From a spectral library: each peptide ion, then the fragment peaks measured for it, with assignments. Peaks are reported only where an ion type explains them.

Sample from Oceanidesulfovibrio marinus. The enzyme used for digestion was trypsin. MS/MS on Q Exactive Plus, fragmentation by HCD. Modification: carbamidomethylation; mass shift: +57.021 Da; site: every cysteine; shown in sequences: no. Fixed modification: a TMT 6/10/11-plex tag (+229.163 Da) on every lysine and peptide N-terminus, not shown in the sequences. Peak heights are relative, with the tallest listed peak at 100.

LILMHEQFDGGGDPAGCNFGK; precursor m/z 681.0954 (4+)
110.07 6 immonium H
120.08 19 immonium F
133.04 16 immonium C(cam)
141.10 7 internal PA-28
169.10 9 internal PA
190.06 3 internal GC-28
218.06 10 internal GC
226.12 9 internal PAG
230.17 12 tag ion
275.08 7 internal CN
287.10 4 internal DGGG
332.10 6 internal GCN
343.25 4 b1
376.28 26 y1
419.21 4 y5-17(2+)
419.26 6 b5(2+)
433.30 100 y2
447.72 4 y6-17(2+)
456.34 6 b2
483.79 8 b6(2+)
500.19 3 internal PAGCN
531.77 4 y8-17(2+)
540.28 7 y8(2+)
547.81 22 b7(2+)
569.42 7 b3
580.37 34 y3
621.35 12 b8(2+)
647.26 3 internal PAGCNF
677.38 12 y4-17
678.86 19 b9(2+)
694.41 23 y4
700.46 10 b4
707.37 7 b10(2+)
735.88 7 b11(2+)
764.40 11 b12(2+)
812.90 10 b13-18(2+)
821.91 97 b13(2+)
837.41 4 y5-17
837.52 7 b5
854.44 3 y5
870.43 4 b14(2+)
894.43 9 y6-17
905.96 6 b15(2+)
911.46 6 y6
934.47 3 b16(2+)
934.96 5 b16(2+) isotope
966.56 5 b6
1079.56 4 y8
1094.63 3 b7
Certainty: confident

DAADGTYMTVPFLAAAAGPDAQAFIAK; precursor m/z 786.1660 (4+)
104.05 13 immonium M
120.08 17 immonium F
136.08 55 immonium Y
217.13 22 internal PF-28
230.17 11 tag ion
245.13 54 internal PF
270.11 10 internal GPD
341.14 10 internal AGPD
358.21 33 internal PFL
376.28 62 y1
412.18 12 internal PDAQ
429.25 24 internal PFLA
447.31 100 y2
500.29 23 internal PFLAA
560.40 46 y3
571.32 22 internal PFLAAA
602.30 10 b4
707.46 43 y4
742.36 13 b6-18
760.36 36 b6
778.50 31 y5
923.43 30 b7
1054.47 12 b8
1137.51 27 b9-18
1155.52 11 b9
1189.68 11 y9
1236.58 17 b10-18
1246.70 13 y10
1254.59 34 b10
Certainty: confident

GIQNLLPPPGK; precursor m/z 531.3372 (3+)
101.07 1 immonium Q
167.12 7 internal PP-28
183.15 2 internal LP-28
195.11 13 internal PP
211.14 2 internal LP
230.17 14 tag ion
265.68 38 y3(2+)
287.19 2 b1
314.20 100 y4(2+)
362.73 82 y5(2+)
372.28 3 a2
376.27 18 y1
400.28 13 b2
433.30 13 y2
528.33 15 b3
614.38 3 a4
627.40 40 y4
642.38 73 b4
724.45 43 y5
727.47 17 a5
755.46 56 b5
840.55 5 a6
851.52 1 b6-17
868.54 27 b6
Certainty: confident